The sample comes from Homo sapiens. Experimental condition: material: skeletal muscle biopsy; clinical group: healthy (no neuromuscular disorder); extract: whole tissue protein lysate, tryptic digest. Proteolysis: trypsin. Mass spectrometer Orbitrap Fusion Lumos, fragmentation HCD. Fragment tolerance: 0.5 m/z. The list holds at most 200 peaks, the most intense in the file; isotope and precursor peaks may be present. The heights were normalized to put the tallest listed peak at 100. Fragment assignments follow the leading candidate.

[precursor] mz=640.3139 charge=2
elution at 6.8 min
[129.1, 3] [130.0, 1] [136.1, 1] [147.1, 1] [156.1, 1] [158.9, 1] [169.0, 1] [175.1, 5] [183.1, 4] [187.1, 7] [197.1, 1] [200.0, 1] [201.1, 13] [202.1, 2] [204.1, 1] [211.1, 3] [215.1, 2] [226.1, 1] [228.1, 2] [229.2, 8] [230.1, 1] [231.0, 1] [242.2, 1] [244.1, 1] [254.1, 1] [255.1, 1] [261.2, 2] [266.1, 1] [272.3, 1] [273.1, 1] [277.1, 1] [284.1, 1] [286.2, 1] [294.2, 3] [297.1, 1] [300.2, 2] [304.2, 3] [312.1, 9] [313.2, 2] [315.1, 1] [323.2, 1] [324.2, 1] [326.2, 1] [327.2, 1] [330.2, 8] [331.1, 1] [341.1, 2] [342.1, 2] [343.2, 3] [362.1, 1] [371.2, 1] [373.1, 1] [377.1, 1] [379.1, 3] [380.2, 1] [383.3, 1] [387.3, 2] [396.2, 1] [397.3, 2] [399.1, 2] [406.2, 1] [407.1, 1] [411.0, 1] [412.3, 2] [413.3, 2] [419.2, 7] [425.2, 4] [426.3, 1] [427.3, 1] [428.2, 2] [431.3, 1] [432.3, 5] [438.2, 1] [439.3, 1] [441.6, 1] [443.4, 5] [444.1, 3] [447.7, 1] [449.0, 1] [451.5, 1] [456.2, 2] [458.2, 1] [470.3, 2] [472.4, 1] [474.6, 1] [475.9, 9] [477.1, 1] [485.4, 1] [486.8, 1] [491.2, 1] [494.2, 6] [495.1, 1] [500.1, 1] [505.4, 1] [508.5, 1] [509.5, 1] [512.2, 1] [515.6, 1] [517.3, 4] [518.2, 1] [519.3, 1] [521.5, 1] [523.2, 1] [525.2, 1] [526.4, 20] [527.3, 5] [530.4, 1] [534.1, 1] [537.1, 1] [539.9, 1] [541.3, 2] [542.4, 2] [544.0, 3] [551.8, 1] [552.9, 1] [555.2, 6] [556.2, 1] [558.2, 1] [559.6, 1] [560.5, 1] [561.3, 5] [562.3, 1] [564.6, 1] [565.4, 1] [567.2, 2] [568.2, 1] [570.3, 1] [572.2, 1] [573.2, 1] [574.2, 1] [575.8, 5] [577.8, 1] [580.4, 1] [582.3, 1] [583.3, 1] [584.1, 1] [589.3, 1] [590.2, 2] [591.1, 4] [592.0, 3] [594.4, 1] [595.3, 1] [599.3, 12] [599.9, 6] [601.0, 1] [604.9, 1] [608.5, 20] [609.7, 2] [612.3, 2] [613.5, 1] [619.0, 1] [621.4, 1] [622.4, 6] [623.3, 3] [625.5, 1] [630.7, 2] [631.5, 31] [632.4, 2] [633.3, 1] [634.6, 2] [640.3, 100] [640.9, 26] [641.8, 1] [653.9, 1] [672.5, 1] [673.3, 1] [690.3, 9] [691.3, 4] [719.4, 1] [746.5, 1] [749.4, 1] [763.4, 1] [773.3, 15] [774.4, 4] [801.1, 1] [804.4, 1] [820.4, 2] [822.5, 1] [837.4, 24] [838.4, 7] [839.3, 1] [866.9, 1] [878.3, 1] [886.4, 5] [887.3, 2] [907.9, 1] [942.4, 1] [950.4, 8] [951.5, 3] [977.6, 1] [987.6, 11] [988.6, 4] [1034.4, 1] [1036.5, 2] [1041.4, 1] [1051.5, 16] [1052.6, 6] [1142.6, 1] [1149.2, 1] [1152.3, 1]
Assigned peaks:
175.1: y_1
304.2: y_2
432.3: y_3
561.3: y_4
690.3: y_5
837.4: y_6
419.2: y_6^2
950.4: y_7
475.9: y_7^2
1051.5: y_8
526.4: y_8^2
575.8: y_9^2
229.2: b_2
330.2: b_3
590.2: b_5
286.2: y_2-18
211.1: b_2-18
312.1: b_3-18
425.2: b_4-18
572.2: b_5-18
201.1: a_2
631.5: prec-18^2
426.3: b_4-18+i
562.3: y_4+i
838.4: y_6+i
951.5: y_7+i
1052.6: y_8+i
Candidate peptides: {"EVTIM(ox)EEKER": "near certain"}
Calculated monoisotopic mass: 1278.6126 Da
Mass error: +0.5 ppm
Species: Homo sapiens
Measured neutral mass: 1278.613 Da